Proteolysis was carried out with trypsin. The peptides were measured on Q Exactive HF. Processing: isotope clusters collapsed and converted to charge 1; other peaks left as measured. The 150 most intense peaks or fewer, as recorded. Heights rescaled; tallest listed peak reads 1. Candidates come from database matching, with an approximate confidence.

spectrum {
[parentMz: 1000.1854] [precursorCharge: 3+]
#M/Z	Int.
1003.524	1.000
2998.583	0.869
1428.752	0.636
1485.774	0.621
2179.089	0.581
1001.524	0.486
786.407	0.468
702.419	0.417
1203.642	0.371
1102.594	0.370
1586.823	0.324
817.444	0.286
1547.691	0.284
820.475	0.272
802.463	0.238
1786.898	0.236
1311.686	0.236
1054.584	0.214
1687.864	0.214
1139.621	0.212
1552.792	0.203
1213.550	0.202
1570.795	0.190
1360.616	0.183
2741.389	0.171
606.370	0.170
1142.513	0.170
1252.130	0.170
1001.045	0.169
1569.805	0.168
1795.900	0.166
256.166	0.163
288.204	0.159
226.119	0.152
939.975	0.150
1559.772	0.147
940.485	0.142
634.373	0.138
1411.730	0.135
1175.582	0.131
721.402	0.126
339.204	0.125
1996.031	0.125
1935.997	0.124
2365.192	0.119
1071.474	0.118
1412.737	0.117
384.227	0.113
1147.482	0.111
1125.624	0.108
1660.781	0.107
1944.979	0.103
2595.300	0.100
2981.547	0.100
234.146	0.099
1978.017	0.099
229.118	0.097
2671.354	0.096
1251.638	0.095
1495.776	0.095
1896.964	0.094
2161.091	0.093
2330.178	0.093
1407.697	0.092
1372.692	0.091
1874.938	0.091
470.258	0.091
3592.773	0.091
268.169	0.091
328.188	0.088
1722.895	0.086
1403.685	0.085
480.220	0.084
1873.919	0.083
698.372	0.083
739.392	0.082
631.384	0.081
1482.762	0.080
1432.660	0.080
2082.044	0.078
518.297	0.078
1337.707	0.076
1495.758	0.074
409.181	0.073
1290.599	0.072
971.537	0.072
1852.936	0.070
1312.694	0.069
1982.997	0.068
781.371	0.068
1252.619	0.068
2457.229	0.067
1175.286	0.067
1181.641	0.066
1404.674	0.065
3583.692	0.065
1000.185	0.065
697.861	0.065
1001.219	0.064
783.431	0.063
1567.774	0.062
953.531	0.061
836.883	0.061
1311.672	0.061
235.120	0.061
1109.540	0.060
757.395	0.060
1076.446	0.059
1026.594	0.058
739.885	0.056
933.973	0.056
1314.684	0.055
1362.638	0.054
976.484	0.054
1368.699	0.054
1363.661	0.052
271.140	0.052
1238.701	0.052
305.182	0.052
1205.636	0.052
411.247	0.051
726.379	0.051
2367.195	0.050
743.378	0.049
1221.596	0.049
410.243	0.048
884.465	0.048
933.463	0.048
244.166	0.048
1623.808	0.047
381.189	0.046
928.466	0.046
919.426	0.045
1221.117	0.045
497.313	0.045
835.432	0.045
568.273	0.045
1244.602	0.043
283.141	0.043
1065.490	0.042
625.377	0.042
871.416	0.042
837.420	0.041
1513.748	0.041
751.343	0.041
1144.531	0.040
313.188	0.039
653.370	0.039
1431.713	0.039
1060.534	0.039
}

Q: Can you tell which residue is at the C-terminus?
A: Arginine [R].

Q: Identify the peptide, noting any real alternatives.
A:
- AIAAGLHSVPHAGETTGPQTVWDALTELR [99%]

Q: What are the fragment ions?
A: y2 +LR = 288.204; y4 +TE = 518.297; y5 +L = 631.384; y6 +A = 702.419; y7 +D = 817.444; y8 +W = 1003.524; y9 +V = 1102.594; y10 +T = 1203.642; y12 +PQ = 1428.752; y13 +G = 1485.774; y14 +T = 1586.823; y15 +T = 1687.864; y17 +GE = 1873.919; y18 +A = 1944.979; y19 +H = 2082.044; y20 +P = 2179.089; y22 +SV = 2365.192; y23++ +H = 1251.638; b3 +AIA = 256.166; b5 +AG = 384.227; b6 +L = 497.313; b7 +H = 634.373; b8 +S = 721.402; b9 +V = 820.475; b11 +PH = 1054.584; b12 +A = 1125.624; b14 +GE = 1311.686; b16++ +TT = 757.395; b17 +G = 1570.795; b19 +PQ = 1795.900; b20 +T = 1896.964; b21 +V = 1996.031; y11-NH3 = 1314.684; y12-NH3 = 1411.730; y14-NH3 = 1569.805; y15-H2O++ = 835.432; y17-H2O++ = 928.466; y20-H2O = 2161.091; b9-H2O = 802.463; b15-H2O++ = 697.861; b16-H2O = 1495.758; b17-H2O = 1552.792; b20-H2O++ = 939.975; b21-H2O = 1978.017; b24-H2O++ = 1175.582; a7 = 606.370; a11 = 1026.594; parent+++ = 1000.185; internal-PQ = 226.119; internal-PH = 235.120; internal-GPQ = 283.141; internal-IAAG = 313.188; b20-H2O++ 13C = 940.485; y23++ 13C = 1252.130; b14 13C = 1312.694; y12-NH3 13C = 1412.737; y17 13C = 1874.938

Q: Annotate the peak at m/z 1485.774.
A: m/z 1485.774: y13, the last 13 residues (GPQTVWDALTELR), charge 1+.

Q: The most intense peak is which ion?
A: The peak at m/z 1003.524 belongs to y8, i.e. the last 8 residues (WDALTELR), charge 1+.

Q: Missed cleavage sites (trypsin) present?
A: Count: 0.